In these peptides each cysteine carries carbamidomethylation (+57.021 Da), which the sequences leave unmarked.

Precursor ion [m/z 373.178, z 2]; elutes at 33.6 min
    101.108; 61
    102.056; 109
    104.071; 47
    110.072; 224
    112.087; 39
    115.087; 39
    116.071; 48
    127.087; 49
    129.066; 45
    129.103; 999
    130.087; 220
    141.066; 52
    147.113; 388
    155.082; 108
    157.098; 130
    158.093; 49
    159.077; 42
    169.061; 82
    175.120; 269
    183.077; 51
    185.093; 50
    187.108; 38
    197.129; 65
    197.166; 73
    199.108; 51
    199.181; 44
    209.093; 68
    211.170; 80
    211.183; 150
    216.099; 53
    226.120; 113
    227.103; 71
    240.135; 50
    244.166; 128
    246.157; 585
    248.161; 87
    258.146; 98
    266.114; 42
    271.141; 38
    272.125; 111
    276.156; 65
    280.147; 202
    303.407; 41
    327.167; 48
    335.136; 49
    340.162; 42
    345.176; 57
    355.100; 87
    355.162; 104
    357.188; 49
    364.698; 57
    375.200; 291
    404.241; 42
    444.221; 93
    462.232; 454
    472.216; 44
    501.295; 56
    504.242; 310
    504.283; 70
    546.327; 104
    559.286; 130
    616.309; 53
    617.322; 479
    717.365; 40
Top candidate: EGPSEAR [99%]
Chemical formula: C29H48N10O13
Monoisotopic mass: 744.3402 Da
Share of listed intensity explained: 32%
Observed mass: 744.341 Da
Peak identities:
    101.108; 61 (?)
    102.056; 109 (a1)
    104.071; 47 (?)
    110.072; 224 (?)
    112.087; 39 (imm(R-17))
    115.087; 39 (?)
    116.071; 48 (?)
    127.087; 49 (?)
    129.066; 45 (?)
    129.103; 999 (?)
    130.087; 220 (?)
    141.066; 52 (?)
    147.113; 388 (?)
    155.082; 108 (?)
    157.098; 130 (?)
    158.093; 49 (y1-17)
    159.077; 42 (a2)
    169.061; 82 (b2-18)
    175.120; 269 (y1)
    183.077; 51 (?)
    185.093; 50 (?)
    187.108; 38 (?)
    197.129; 65 (?)
    197.166; 73 (?)
    199.108; 51 (?)
    199.181; 44 (?)
    209.093; 68 (?)
    211.170; 80 (?)
    211.183; 150 (?)
    216.099; 53 (?)
    226.120; 113 (?)
    227.103; 71 (?)
    240.135; 50 (?)
    244.166; 128 (?)
    246.157; 585 (y2)
    248.161; 87 (?)
    258.146; 98 (?)
    266.114; 42 (b3-18)
    271.141; 38 (y5-18^2)
    272.125; 111 (?)
    276.156; 65 (?)
    280.147; 202 (y5^2)
    303.407; 41 (?)
    327.167; 48 (?)
    335.136; 49 (?)
    340.162; 42 (?)
    345.176; 57 (?)
    355.100; 87 (?)
    355.162; 104 (?)
    357.188; 49 (y3-18)
    364.698; 57 (?)
    375.200; 291 (y3)
    404.241; 42 (?)
    444.221; 93 (y4-18)
    462.232; 454 (y4)
    472.216; 44 (?)
    501.295; 56 (?)
    504.242; 310 (?)
    504.283; 70 (?)
    546.327; 104 (?)
    559.286; 130 (y5)
    616.309; 53 (y6)
    617.322; 479 (?)
    717.365; 40 (?)

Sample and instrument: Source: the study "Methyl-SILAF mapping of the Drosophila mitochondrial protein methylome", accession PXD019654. Taxon: Drosophila melanogaster. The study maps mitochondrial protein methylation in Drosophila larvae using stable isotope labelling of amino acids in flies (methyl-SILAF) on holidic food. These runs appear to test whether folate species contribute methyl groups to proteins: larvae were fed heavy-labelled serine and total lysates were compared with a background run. The enzyme used for digestion was trypsin. Fragmentation type: HCD.